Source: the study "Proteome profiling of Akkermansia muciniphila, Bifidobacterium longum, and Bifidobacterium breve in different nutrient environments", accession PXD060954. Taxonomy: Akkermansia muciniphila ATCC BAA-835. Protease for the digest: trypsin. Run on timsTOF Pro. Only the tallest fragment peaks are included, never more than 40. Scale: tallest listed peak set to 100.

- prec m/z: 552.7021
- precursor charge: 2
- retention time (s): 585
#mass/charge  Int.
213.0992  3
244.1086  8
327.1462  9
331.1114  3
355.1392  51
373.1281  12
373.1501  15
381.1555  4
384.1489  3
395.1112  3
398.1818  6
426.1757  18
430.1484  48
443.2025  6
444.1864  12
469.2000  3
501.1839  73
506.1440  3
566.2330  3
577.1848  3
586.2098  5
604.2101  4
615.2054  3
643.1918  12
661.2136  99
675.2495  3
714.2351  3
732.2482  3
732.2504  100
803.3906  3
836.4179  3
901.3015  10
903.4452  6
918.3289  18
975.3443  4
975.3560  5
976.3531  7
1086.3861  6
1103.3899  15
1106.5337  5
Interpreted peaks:
- y2, 213.0992
- internal GW, 244.1086
- y6++, 331.1114
- b3-H2O, 355.1392
- y3, 373.1281
- b3, 373.1501
- b4-H2O, 426.1757
- y4, 430.1484
- b4, 444.1864
- y5, 501.1839
- b5-H2O, 586.2098
- b5, 604.2101
- y6, 661.2136
- b6, 675.2495
- y7, 732.2504
- y8, 918.3289
- y9, 975.3560
Ranked matches:
1. EGWAC[+57.0215]AGC[+57.0215]GH: 99%
Formula: C44H61N15O15S2
Calculated monoisotopic mass: 1103.3913 Da
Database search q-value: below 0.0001
Source protein: Fumarate hydratase class I (Amuc_2144, B2UPS4)
Protein's organism: Akkermansia muciniphila
Precursor neutral mass: 1103.390 Da